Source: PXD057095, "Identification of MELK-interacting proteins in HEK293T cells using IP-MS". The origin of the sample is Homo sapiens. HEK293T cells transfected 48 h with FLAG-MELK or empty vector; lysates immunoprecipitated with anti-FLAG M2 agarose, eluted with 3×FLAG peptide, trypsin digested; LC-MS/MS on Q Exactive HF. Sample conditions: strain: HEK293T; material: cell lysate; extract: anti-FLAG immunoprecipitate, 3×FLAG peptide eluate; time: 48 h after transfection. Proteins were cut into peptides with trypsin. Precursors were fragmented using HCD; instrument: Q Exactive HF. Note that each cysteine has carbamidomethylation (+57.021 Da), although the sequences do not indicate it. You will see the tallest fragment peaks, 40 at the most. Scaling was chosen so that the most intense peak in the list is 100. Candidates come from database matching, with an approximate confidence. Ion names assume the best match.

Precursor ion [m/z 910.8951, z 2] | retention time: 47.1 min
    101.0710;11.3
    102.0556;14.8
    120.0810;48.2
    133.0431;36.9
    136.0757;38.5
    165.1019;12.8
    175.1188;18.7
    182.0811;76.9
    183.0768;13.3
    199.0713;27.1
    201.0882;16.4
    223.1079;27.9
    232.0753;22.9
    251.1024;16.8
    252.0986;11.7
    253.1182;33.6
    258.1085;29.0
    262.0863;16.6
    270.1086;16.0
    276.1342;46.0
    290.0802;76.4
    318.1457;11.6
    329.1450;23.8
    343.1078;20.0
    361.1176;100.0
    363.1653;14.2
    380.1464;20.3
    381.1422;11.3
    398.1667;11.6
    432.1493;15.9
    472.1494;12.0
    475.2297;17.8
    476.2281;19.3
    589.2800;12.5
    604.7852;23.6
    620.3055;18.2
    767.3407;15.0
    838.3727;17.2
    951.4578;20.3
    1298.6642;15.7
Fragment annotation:
y(1) +Y: 182.0811
y(2) +A: 253.1182
b(2) +FQ: 276.1342
b(3) +S: 363.1653
b(6) +SAV: 620.3055
b(7) +M[Oxidation]: 767.3407
b(8) +A: 838.3727
b(9) +L: 951.4578
AVM[Oxidation] internal: 318.1457
QEA internal: 329.1450
EAC-H2O internal: 343.1078
EAC internal: 361.1176
immonium Q: 101.0710
immonium E: 102.0556
immonium F: 120.0810
immonium C(cam): 133.0431
immonium Y: 136.0757
Candidate: FQSSAVM[Oxidation]ALQEACEAY (confidence 0.99)
Modified residues: oxidation on M7; Molecular formula: C77H117N19O28S2; Calculated monoisotopic mass: 1819.7757 Da; Precursor error: -0.0 ppm; Matched intensity: 54%; Bond coverage: 8 of 15; Source protein: Histone H3.1 (H3C1, P68431); Protein positions: 85-100; Taxon: Homo sapiens; Measured neutral mass: 1819.776 Da; Specificity: one end was not made by the enzyme; Residues the ladder does not order: F1-Q2, S4-V6, Q10-E14